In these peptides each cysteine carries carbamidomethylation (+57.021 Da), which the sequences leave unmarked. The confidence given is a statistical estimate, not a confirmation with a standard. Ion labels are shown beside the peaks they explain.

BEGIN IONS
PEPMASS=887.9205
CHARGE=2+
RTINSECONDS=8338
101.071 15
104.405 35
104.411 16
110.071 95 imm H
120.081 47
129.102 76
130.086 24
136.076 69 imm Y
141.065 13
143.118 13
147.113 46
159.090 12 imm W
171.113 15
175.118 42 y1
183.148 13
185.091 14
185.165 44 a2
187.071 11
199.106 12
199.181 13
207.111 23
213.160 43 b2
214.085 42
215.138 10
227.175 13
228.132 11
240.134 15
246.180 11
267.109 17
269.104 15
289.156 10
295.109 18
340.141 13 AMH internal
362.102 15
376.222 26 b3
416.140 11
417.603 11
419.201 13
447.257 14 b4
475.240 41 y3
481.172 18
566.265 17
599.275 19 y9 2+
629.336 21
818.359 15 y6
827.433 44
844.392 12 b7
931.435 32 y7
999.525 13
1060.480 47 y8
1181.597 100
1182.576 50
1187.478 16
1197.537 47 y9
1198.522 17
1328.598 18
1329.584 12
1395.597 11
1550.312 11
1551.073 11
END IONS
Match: VLYAMHELNNDWNR (confidence 99%)
Mods: none; Precursor error: +0.4 ppm; Matched intensity: 37%; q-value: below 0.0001; Taxon: Bordetella bronchiseptica; Precursor neutral mass: 1773.826 Da; Stretches of unproven order: V1-L2, N9-D11, W12-N13

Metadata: Species of origin: Bordetella bronchiseptica. Sample conditions: material: cells; medium: Stainer-Scholte medium. Proteolysis was carried out with trypsin. MS/MS acquired on Q Exactive.